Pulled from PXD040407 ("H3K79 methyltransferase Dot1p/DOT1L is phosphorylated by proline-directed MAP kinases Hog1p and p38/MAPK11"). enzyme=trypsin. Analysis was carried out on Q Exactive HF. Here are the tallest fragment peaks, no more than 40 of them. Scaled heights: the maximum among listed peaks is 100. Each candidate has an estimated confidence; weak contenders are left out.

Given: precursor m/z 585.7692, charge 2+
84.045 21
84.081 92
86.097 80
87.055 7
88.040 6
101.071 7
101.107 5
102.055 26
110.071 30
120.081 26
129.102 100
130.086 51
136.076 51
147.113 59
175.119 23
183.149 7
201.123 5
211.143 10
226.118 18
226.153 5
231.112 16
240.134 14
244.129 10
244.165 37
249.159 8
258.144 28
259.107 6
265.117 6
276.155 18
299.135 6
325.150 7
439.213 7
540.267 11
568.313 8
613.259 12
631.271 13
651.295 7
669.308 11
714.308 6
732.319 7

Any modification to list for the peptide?
Yes, list cyclisation to pyroglutamate on the N-terminus.

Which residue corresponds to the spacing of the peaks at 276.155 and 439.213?
A residue mass of 163.063, that of tyrosine (Y), matches the observed gap of 163.058.

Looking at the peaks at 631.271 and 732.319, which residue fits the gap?
Gap 101.048: threonine (T), residue mass 101.048.

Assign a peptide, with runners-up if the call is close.
[Gln->pyro-Glu]-QFDKETYEK [very strong, 99%]

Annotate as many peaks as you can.
y1 (147.113), y2 (276.155), y3 (439.213), y4 (540.267), y5 (669.308), b2 (259.107), b5 (631.271), b6 (732.319), y1-H2O (129.102), y1-NH3 (130.086), y2-H2O (258.144), y5-H2O (651.295), b5-H2O (613.259), b6-H2O (714.308), a1 (84.045), a2 (231.112), int(DK) (244.129), int(TY) (265.117), imm. K-NH3 (84.081), imm. D (88.040), imm. Q (101.071), imm. K (101.107), imm. E (102.055), imm. F (120.081), imm. Y (136.076)